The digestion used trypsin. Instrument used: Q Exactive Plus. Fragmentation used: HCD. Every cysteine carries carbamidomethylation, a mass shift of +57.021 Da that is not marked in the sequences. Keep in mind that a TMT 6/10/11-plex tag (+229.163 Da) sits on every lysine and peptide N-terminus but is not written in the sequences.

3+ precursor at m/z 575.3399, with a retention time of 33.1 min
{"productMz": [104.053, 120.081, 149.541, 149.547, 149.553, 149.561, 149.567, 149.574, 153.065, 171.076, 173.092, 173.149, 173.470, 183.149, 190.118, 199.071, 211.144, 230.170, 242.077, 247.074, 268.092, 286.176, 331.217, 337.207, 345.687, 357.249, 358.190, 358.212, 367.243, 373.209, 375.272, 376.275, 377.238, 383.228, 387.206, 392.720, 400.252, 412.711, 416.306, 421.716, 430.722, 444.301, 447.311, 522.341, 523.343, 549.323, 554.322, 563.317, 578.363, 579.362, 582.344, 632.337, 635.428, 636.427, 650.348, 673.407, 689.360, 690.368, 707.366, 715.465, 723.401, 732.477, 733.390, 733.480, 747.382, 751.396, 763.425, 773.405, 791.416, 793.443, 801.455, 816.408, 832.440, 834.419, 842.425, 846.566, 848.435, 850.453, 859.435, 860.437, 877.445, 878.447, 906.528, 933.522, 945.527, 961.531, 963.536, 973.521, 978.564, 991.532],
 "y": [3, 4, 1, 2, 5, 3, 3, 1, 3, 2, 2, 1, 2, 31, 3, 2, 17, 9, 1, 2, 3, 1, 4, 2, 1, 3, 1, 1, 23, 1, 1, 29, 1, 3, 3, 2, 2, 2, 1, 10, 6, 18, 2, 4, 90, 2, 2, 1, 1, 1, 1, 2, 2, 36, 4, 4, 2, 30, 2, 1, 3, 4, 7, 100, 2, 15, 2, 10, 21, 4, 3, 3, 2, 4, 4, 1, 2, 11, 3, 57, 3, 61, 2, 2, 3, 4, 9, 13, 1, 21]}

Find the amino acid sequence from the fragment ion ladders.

The precursor appears at m/z 575.3399 with charge 3+; its neutral mass is 1722.998 Da.

y series, reading in from the C-terminus, initial value water plus a proton (19.018):
y1 376.275: +357.257 = K(+229.16)
y2 523.343: +147.068 = F
y3 636.427: +113.084 = L/I
y4 733.480: +97.053 = P
y5 846.566: +113.086 = L/I
From the final y ion to the full peptide (MH+): 877.44 = a gap, not read here

The b ladder begins at 1.007 (a proton) and is read from the N-terminus:
b1 331.217: +330.210 = T with the terminal +229.16
b2 444.301: +113.084 = L/I
b4 690.368: +246.067 = possibly D + M (order not shown)
b5 791.416: +101.048 = T
b6 878.447: +87.031 = S
b7 991.532: +113.085 = L/I

So far the sequence reads TL<gap 246.067>TSLPLFK, with masses in place of the unread parts. Each L may be isoleucine.

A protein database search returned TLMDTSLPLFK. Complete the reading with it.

246.067 = MD (calculated 246.067)
The whole peptide comes to 1723.000 Da, against 1722.998 measured.

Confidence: very strong, 99%
What each peak is: 104.053 Imm-M, 120.081 Imm-F, 183.149 internal LP-CO, 211.144 internal LP, 230.170 tag ion, 247.074 internal MD, 331.217 b1, 358.212 internal PLF, 367.243 y4++, 376.275 y1, 416.306 a2, 444.301 b2, 523.343 y2, 636.427 y3, 690.368 b4, 715.465 y4-H2O, 733.480 y4, 763.425 a5, 773.405 b5-H2O, 791.416 b5, 846.566 y5, 850.453 a6, 860.437 b6-H2O, 878.447 b6, 963.536 a7, 973.521 b7-H2O, 991.532 b7